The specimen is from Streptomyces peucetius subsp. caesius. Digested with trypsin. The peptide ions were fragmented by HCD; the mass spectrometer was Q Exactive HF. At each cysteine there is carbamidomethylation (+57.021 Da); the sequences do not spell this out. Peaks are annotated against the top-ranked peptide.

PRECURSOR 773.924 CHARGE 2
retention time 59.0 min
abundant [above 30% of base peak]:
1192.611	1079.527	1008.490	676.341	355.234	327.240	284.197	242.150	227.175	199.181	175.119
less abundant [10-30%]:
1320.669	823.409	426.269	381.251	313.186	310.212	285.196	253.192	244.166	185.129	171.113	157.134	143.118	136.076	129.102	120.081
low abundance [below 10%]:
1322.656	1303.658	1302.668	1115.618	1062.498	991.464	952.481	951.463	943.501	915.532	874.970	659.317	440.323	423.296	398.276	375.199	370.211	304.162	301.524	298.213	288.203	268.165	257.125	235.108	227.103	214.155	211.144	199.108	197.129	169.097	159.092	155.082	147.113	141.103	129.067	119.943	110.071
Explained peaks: 175.119 [y1 +R], 304.162 [y2 +E], 375.199 [y3 +A], 676.341 [y6 +PGF], 823.409 [y7 +F], 951.463 [y8 +Q], 1008.490 [y9 +G], 1079.527 [y10 +A], 1192.611 [y11 +I], 1320.669 [y13 +GA], 227.175 [b2 +LL], 284.197 [b3 +G], 355.234 [b4 +A], 659.317 [y6-NH3], 991.464 [y9-NH3], 1062.498 [y10-NH3], 1302.668 [y13-H2O], 199.181 [a2], 327.240 [a4], 129.067 [int. GA], 143.118 [int. LG-CO], 155.082 [int. PG], 157.134 [int. AI-CO], 171.113 [int. LG], 185.129 [int. AI], 242.150 [int. LGA], 257.125 [int. AGQ], 313.186 [int. GAIA], 370.211 [int. IAGQ], 120.081 [imm F]
Candidate: LLGAIAGQFPGFAER
Confidence: near certain, 99%
Could also be: none close
PTMs: none; Formula: C72H111N19O19; Calculated monoisotopic mass: 1545.8304 Da; Share of listed intensity explained: 76%; Bonds covered: 11 of 14; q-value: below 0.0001